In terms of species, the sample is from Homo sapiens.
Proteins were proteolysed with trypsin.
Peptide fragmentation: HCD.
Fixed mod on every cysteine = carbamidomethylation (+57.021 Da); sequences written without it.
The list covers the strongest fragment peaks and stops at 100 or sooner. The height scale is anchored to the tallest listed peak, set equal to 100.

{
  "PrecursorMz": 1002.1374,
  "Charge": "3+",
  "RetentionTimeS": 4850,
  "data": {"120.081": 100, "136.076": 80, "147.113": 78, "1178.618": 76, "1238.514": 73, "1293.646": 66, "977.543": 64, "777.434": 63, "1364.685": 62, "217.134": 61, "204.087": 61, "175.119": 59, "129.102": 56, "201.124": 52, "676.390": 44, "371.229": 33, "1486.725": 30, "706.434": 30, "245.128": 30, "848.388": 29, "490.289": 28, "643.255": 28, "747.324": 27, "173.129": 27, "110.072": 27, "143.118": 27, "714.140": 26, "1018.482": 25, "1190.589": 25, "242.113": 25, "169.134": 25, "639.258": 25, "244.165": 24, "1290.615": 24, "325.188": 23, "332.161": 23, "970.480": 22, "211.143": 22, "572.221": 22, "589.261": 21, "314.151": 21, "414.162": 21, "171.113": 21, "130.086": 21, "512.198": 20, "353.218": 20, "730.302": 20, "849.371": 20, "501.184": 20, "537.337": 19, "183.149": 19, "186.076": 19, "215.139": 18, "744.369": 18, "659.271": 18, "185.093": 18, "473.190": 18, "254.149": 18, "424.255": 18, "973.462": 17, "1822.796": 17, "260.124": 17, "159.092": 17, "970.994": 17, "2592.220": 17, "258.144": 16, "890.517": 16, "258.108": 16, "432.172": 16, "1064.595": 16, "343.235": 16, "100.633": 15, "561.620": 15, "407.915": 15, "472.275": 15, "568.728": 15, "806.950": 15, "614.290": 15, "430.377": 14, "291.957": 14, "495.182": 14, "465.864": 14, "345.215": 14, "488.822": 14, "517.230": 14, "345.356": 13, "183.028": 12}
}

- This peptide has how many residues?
  Length: 29 residues.

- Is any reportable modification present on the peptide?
  Modified: yes (deamidation on N18).

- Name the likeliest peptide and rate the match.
  QSTDPFATSSTDPFSAAN(+0.98)NSSITSVETLK
Confidence: probable

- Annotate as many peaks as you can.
  147.113 = y1+ | 490.289 = y4+ | 676.390 = y6+ | 777.434 = y7+ | 890.517 = y8+ | 977.543 = y9+ | 1064.595 = y10+ | 1178.618 = y11+ | 1293.646 = y12+ | 1364.685 = y13+ | 432.172 = b4+ | 747.324 = b7+ | 848.388 = b8+ | 1238.514 = b12+ | 129.102 = y1-H2O+ | 130.086 = y1-NH3+ | 343.235 = y3-H2O+ | 472.275 = y4-H2O+ | 414.162 = b4-H2O+ | 512.198 = b5-NH3+ | 659.271 = b6-NH3+ | 730.302 = b7-NH3+ | 242.113 = internal-ATS-H2O | 258.108 = internal-AAN(+0.98) | 260.124 = internal-ATS | 314.151 = internal-PFS-H2O | 332.161 = internal-PFS | 589.261 = internal-PFSAAN(+0.98) | 120.081 = imm F